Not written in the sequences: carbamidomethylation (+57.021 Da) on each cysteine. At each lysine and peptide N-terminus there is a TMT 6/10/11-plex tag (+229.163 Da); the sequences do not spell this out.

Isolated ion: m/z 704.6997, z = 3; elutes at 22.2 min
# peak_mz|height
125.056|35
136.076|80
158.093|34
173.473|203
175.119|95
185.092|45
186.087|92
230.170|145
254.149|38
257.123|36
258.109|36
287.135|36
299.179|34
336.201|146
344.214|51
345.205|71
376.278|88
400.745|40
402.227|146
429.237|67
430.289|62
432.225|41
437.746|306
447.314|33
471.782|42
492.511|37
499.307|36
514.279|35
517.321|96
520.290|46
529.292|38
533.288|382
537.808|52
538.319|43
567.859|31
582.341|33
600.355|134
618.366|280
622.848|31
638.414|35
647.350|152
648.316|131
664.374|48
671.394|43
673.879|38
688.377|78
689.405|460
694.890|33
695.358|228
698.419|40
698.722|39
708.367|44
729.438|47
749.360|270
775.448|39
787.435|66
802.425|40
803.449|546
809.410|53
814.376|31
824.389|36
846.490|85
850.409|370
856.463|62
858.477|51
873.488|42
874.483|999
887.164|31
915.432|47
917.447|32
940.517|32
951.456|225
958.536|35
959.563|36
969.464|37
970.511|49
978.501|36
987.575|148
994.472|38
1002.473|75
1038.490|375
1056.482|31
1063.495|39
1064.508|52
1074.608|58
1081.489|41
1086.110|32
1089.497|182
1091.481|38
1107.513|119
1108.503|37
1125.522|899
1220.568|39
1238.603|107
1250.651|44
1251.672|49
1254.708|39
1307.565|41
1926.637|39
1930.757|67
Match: SLSTANAISSTTTDGGLMR (0.99)
Molecular formula: C83[13C]4H151N24[15N]O33S | Protein: Uncharacterized protein (CHLRE_16g680250v5, A0A2K3CV38) | Species: Chlamydomonas reinhardtii | Measured neutral mass: 2111.077 Da | Residues the ladder does not order: S1-L2, G15-M18
Assignments:
y1-17 158.093
y1 175.119
int. AN 186.087
whole tag 230.170
int. ANA 257.123
int. TAN 287.135
b2 430.289
b3-18 499.307
b3 517.321
y5 533.288
b4-18 600.355
b4 618.366
y6 648.316
b5-18 671.394
b5 689.405
y7 749.360
a6 775.448
b6 803.449
a7 846.490
y8 850.409
b7-18 856.463
b7 874.483
y9 951.456
b8 987.575
y10 1038.490
b9 1074.608
y11-18 1107.513
y11-17 1108.503
y11 1125.522
y12 1238.603

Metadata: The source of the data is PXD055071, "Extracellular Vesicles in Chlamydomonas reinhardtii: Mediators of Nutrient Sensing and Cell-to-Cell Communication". The biological material was derived from Chlamydomonas reinhardtii. Conditions of this sample: material: extracellular vesicles from culture medium. Digestion enzyme: trypsin. Setup: Orbitrap Fusion, HCD.